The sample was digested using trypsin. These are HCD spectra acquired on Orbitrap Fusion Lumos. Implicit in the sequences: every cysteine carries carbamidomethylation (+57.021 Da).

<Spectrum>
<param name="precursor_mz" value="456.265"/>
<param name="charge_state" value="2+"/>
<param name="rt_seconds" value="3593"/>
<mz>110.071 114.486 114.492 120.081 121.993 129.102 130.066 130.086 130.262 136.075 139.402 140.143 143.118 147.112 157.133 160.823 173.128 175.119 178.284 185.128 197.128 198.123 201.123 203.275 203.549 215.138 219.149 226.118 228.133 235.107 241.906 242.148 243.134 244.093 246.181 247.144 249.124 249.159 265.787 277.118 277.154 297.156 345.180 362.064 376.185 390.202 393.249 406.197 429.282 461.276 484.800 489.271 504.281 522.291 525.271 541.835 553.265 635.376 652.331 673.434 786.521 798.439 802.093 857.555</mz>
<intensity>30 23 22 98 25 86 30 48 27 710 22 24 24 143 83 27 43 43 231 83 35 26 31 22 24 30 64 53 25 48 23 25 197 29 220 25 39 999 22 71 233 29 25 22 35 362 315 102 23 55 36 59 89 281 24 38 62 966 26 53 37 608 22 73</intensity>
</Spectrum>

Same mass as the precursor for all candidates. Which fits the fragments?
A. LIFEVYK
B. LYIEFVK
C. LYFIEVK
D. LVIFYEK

B
Matches (b and y ions) = 2 for A, 7 for B, 5 for C and 2 for D.

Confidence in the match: firm, 99%
Fragment ions: y1 at 147.112, y2 at 246.181, y3 at 393.249, y4 at 522.291, y5 at 635.376, y6 at 798.439, b2 at 277.154, y1-H2O at 129.102, y1-NH3 at 130.086, y4-H2O at 504.281, a2 at 249.159, internal-IE-CO at 215.138, internal-FV-CO at 219.149, internal-IE at 243.134, internal-FV at 247.144, internal-EF-CO at 249.124, internal-EF at 277.118, internal-EFV at 376.185, internal-IEF at 390.202, internal-YIE at 406.197, internal-IEFV at 489.271, internal-YIEF at 553.265, F immonium at 120.081, Y immonium at 136.075